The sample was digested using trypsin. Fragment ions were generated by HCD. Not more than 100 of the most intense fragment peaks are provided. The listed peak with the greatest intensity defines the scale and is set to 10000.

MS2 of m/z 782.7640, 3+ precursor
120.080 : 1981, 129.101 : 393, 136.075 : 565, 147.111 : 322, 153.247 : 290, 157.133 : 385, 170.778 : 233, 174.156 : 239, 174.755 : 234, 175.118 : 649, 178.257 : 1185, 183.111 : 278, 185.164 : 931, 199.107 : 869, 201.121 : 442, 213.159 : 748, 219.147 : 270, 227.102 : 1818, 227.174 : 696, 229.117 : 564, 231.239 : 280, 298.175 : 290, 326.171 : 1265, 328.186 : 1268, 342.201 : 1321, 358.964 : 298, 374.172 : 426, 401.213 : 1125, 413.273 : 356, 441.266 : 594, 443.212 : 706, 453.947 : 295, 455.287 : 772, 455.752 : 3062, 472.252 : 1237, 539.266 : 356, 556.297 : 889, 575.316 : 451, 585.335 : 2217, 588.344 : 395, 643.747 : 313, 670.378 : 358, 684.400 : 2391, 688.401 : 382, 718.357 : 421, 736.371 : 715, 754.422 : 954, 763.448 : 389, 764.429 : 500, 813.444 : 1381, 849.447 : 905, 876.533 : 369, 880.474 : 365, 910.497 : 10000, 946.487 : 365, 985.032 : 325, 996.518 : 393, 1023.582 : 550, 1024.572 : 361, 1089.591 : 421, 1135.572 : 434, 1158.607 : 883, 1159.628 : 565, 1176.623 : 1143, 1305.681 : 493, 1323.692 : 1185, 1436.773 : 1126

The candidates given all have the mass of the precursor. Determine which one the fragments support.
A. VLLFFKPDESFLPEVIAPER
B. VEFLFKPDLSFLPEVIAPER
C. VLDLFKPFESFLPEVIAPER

C
How many b and y ions does each candidate match? 14 for A, 15 for B and 17 for C.

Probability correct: 0.99
Matched peaks: 120.080 (immonium F) | 175.118 (y1) | 185.164 (a2) | 199.107 (int(PE-CO)) | 201.121 (int(LD-CO)) | 213.159 (b2) | 227.102 (int(PE)) | 229.117 (int(LD)) | 326.171 (int(PEV)) | 328.186 (b3) | 342.201 (int(LDL)) | 374.172 (int(PFE)) | 401.213 (y3) | 413.273 (a4) | 441.266 (b4) | 455.752 (y8²⁺) | 472.252 (y4) | 585.335 (y5) | 588.344 (b5) | 684.400 (y6) | 813.444 (y7) | 910.497 (y8) | 1023.582 (y9) | 1089.591 (b9) | 1158.607 (b10-H2O) | 1176.623 (b10) | 1305.681 (b11-H2O) | 1323.692 (b11) | 1436.773 (b12)